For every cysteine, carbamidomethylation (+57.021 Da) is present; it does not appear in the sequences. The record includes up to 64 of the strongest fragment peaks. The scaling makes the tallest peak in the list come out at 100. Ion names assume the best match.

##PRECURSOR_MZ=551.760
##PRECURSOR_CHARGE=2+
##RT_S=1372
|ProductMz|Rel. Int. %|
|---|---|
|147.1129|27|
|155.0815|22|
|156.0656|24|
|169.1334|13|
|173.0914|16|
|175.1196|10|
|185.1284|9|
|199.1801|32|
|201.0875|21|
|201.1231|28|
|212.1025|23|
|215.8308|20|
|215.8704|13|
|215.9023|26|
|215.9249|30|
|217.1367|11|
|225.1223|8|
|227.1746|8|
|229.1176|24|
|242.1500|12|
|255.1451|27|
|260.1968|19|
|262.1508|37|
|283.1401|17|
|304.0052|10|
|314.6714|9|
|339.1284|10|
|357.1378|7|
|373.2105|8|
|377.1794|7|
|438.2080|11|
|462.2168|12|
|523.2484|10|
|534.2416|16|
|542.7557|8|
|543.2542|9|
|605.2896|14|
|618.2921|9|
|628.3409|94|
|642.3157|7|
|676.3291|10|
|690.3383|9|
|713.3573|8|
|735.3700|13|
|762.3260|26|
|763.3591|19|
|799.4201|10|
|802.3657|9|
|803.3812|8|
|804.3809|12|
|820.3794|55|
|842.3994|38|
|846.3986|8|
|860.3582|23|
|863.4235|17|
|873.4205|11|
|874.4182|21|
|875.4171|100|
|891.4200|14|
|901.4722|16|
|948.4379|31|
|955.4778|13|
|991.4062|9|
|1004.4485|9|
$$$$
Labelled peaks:
820.3794  y8
262.1508  y2
948.4379  y10
255.1451  a4
212.1025  b3
155.0815  b2
763.3591  y7
283.1401  b4
891.4200  y9
605.2896  y5
175.1196  y1
676.3291  y6
523.2484  y11(2+)
802.3657  y8-18
543.2542  precursor-18(2+) 13C
542.7557  precursor-18(2+)
377.1794  y3
Best hit: GPGAGSALDDSR
P(correct): 99%
Theoretical neutral mass: 1101.5051 Da | Bond coverage: 10 of 11 | Measured neutral mass: 1101.505 Da | Residues the ladder does not order: L8-D9

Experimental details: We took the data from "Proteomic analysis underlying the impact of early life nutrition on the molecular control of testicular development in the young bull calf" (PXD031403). The biological material was derived from Bos taurus. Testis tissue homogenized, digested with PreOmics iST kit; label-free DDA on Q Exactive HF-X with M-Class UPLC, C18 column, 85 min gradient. The sample: material: testes parenchyma. Digestion of the proteins employed trypsin. Fragmented by HCD.